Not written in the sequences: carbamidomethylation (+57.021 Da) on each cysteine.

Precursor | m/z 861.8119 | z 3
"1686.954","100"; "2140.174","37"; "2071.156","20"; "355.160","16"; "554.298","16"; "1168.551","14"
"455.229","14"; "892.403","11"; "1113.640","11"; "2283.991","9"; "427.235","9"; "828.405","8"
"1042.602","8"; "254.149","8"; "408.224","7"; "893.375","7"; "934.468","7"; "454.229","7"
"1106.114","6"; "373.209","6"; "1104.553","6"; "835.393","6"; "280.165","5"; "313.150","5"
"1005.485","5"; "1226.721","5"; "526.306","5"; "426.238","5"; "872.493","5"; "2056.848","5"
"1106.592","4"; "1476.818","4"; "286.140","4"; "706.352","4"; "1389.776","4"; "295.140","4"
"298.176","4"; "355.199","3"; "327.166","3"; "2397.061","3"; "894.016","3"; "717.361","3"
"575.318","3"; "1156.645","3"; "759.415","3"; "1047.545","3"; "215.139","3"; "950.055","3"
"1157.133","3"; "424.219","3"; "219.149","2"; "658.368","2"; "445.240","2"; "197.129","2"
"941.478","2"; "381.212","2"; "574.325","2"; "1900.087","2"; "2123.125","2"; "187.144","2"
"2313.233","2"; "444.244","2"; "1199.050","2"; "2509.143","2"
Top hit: GTITASGD[Dehydrated]LVPLSYIAGLLTGRPNSK, 60%; GTITAS[Dehydrated]GDLVPLSYIAGLLTGRPNSK, 30%
The fragments leave the site open.
Peak labels, taking the likeliest candidate: internal-TI-CO (187.14), internal-VP (197.13), internal-TI (215.14), b3-H2O (254.15), internal-PLS-H2O (280.17), internal-PLS (298.18), internal-SGD[Dehydrated]L (355.16), b4-H2O (355.20), b4 (373.21), b5-H2O (426.24), y4-H2O (427.24), b5 (444.24), y4 (445.24), internal-PLSYI (574.33), y6 (658.37), y7 (759.42), y8 (872.49), y18++ (950.06), y10 (1042.60), y22++ (1106.11), y11 (1113.64), y23++ (1156.65), y12 (1226.72), y13 (1389.78), y14 (1476.82), y16 (1686.95), y21-NH3 (2123.13), y21 (2140.17)

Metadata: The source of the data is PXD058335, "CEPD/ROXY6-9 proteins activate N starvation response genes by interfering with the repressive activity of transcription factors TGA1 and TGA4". The sample originates from Arabidopsis thaliana. Sample details: strain: Col-0; material: root; treatment: biotin 150 µM, 1 h; extract: streptavidin pull-down of biotinylated proteins. Proteins were digested with trypsin. Acquisition was done on Q Exactive HF. These are deconvoluted peaks, so an ion of higher charge, the precursor included, can appear at its 1+ m/z.